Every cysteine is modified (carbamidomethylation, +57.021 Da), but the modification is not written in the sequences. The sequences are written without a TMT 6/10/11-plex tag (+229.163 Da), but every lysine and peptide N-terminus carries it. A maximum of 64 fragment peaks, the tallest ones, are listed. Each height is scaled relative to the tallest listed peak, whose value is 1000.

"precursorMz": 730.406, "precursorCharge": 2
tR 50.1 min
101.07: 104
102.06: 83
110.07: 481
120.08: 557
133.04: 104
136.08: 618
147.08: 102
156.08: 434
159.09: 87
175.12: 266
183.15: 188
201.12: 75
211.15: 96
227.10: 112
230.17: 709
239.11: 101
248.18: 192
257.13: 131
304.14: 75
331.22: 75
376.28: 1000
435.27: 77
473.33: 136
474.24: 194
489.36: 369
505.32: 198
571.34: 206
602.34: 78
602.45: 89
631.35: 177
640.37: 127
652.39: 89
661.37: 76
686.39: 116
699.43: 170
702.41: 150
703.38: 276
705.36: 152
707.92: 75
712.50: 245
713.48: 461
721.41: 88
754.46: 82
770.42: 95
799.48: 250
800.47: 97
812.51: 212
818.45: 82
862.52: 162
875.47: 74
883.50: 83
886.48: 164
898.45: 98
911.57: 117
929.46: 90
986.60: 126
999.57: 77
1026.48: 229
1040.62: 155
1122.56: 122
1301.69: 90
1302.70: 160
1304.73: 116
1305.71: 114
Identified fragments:
y(1) +H 156.08
y(2) +T 257.13
b(4) 699.43
b(5) +L 812.51
b(6) +V 911.57
b(7) +E 1040.62
b(9) +YT 1304.73
y(2)-H2O 239.11
p-H2O++ 721.41
Imm-E 102.06
Imm-H 110.07
Imm-Y 136.08
intact tag 230.17
First choice: NLLELVEYTH - 99%
Modified residues: only the fixed ones
Bonds covered: 6 of 9
Measured neutral mass: 1458.797 Da
Termini: one end was not made by the enzyme
Residues whose order the peaks leave open: N1-E4

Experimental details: The biological source of the sample is Rattus norvegicus. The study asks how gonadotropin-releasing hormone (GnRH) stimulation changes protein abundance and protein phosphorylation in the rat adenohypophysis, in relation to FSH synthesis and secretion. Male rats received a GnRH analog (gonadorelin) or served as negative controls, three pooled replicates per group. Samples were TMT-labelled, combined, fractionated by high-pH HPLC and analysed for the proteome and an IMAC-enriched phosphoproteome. Conditions of this sample: material: adenohypophysis; multiplexed conditions: negative control and GnRH (gonadorelin) treated. The peptides result from digestion with trypsin. Acquisition details: instrument Q Exactive HF, fragmentation HCD.